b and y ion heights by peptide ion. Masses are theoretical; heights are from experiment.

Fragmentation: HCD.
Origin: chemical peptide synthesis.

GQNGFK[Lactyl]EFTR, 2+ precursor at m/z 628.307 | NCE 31
- 175.1190 | 7001 y(1)+
- 186.0873 | 9999 b(2)+
- 276.1666 | 2571 y(2)+
- 300.1302 | 1041 b(3)+
- 376.7005 | 473 y(5)++
- 423.2350 | 3449 y(3)+
- 450.2347 | 1116 y(6)++
- 478.7455 | 241 y(7)++
- 504.2201 | 376 b(5)+
- 535.7669 | 397 y(8)++
- 552.2776 | 5732 y(4)+
- 704.3362 | 46 b(6)+
- 752.3937 | 7485 y(5)+
- 833.3788 | 93 b(7)+
- 899.4622 | 4126 y(6)+
- 956.4836 | 7031 y(7)+
- 1070.5265 | 8300 y(8)+
- 1081.4949 | 205 b(9)+

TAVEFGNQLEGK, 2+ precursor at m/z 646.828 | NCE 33
- 147.1128 | 570 y(1)+
- 173.0921 | 63 b(2)+
- 204.1343 | 119 y(2)+
- 272.1605 | 4589 b(3)+
- 401.2031 | 3093 b(4)+
- 548.2715 | 394 b(5)+
- 745.3839 | 3491 y(7)+
- 892.4523 | 6406 y(8)+
- 1021.4949 | 9999 y(9)+

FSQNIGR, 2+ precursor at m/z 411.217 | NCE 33
- 175.1190 | 6000 y(1)+
- 232.1404 | 2964 y(2)+
- 235.1077 | 1153 b(2)+
- 294.1666 | 417 y(5)++
- 345.2245 | 1730 y(3)+
- 459.2674 | 5288 y(4)+
- 587.3260 | 5737 y(5)+
- 674.3580 | 9999 y(6)+